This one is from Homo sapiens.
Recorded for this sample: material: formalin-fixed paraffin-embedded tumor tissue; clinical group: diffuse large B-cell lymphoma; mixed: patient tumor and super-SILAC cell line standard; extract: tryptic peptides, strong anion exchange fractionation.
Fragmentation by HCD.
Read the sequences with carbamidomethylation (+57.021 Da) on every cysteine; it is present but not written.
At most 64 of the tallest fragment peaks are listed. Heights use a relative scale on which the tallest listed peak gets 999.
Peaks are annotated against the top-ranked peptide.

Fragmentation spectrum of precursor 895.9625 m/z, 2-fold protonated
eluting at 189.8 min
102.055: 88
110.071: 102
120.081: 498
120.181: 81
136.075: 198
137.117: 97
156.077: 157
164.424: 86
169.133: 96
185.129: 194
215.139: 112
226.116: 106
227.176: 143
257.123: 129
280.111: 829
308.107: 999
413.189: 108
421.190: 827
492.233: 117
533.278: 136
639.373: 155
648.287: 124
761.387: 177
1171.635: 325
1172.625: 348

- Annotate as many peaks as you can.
  y(1) (156.08); y(2) (257.12); y(4) (533.28); y(5) (648.29); y(6) (761.39); y(10) (1171.64); b(2) (308.11); b(3) (421.19); b(4) (492.23); a(2) (280.11); int. LA (185.13); int. TL (215.14); int. QP (226.12); int. LL (227.18); int. PVTLLD (639.37); imm. H (110.07); imm. F (120.08); imm. Y (136.08)

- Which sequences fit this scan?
  CFLAQPVTLLDIYTH [confident, 99%]

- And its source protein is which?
  Treacle protein (TCOF1, Q13428), residues 38 to 52.